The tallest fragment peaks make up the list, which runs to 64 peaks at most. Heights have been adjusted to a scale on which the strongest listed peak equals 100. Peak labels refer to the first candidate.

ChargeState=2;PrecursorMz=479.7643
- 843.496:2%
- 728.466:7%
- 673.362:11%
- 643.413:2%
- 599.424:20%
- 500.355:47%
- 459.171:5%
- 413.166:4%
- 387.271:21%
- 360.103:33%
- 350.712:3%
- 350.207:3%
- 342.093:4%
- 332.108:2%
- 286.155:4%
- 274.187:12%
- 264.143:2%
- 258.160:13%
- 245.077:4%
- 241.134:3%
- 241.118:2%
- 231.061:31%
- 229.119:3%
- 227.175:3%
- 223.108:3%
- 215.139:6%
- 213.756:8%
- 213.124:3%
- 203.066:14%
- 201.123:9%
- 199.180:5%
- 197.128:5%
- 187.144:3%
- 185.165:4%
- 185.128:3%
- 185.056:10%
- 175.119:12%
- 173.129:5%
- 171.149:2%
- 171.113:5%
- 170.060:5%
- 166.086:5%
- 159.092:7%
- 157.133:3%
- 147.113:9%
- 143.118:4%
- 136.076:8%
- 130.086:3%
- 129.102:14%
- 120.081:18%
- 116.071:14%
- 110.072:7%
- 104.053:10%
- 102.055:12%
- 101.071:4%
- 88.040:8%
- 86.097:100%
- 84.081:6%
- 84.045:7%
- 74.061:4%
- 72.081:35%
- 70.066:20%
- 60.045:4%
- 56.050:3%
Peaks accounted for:
175.119 y1
274.187 y2
387.271 y3
500.355 y4
599.424 y5
728.466 y6
843.496 y7
231.061 b2
360.103 b3
459.171 b4
342.093 b3-H2O
88.040 a1
203.066 a2
332.108 a3
199.180 LI-CO internal
201.123 EV-CO internal
227.175 LI internal
229.119 EV internal
245.077 DE internal
72.081 imm. V
84.045 imm. E-H2O
86.097 imm. L/I
102.055 imm. E
Best candidate: DDEVLIVR - 99%
Mods: none; Precursor mass error: +1.0 ppm; Intensity explained: 61%; Backbone bonds with an ion: 7 of 7; Protein: Large subunit ribosomal protein L24 (CNAG_04021, J9VPA5); Residues: 52-59; Stretches of unproven order: none

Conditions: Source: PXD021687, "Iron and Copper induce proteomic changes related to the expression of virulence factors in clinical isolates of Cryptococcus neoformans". The biological material was derived from Cryptococcus neoformans VNI. The study asks how combined iron and copper exposure changes the cytoplasmic proteome of two clinical isolates of Cryptococcus neoformans var. grubii VNI with high and low pathogenicity. Each isolate was grown in minimal medium with or without 50 µM iron plus 500 µM copper, in four biological replicates, and the conditions were compared by label-free quantitative proteomics. Conditions of this sample: strain: clinical isolate 2807 (VNI); material: cytoplasmic protein extract of yeast cells; medium: minimal medium. Protein cleavage by trypsin. Instrument of acquisition: Q Exactive HF.